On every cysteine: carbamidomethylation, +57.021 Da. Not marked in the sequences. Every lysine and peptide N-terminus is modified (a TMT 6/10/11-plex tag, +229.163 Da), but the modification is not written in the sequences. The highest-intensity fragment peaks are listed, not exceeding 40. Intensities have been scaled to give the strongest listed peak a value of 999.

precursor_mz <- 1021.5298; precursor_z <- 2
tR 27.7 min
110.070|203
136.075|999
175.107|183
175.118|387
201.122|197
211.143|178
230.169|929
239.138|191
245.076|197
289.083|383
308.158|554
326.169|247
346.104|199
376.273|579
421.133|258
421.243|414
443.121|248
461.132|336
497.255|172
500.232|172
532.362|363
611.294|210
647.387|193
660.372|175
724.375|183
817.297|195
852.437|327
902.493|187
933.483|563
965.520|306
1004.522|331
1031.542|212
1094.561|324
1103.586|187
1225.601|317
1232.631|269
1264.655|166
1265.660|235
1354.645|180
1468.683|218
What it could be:
#1 LSETIEETEGNSFK 0.90
Modifications: only the fixed ones; Chemical formula: C83[13C]8H146N18[15N]2O32; Calculated monoisotopic mass: 2041.0621 Da; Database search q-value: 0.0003
Fragment matches: tag ion at 230.169, y1+ at 376.273, y7-H2O++ at 497.255, b4+ at 660.372, b6+ at 902.493, b7+ at 1031.542

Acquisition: Digestion was done with trypsin. The fragments were produced by HCD.